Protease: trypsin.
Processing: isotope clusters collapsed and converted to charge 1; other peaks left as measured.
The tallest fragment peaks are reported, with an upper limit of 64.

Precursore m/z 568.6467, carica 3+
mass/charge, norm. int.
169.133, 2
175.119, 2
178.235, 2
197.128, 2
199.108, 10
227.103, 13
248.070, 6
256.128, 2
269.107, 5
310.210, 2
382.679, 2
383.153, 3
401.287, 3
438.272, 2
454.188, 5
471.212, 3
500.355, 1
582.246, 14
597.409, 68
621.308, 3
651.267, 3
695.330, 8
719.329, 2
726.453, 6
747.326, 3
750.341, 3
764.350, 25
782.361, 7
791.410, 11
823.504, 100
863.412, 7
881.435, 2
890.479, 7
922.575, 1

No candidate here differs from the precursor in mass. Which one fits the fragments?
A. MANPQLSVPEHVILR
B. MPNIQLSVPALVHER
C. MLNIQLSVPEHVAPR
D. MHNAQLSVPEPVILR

D
Totals of matched b and y ions: 3 for A, 1 for B, 1 for C and 14 for D.

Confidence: almost certain, 99%
Fragment matches:
175.12: y1
401.29: y3
500.36: y4
597.41: y5
726.45: y6
823.50: y7
922.58: y8
269.11: b2
383.15: b3
454.19: b4
582.25: b5
695.33: b6
782.36: b7
881.44: b8
764.35: b7-H2O
382.68: b7-H2O++
863.41: b8-H2O
169.13: internal VP-CO
197.13: internal VP
199.11: internal PE-CO
227.10: internal PE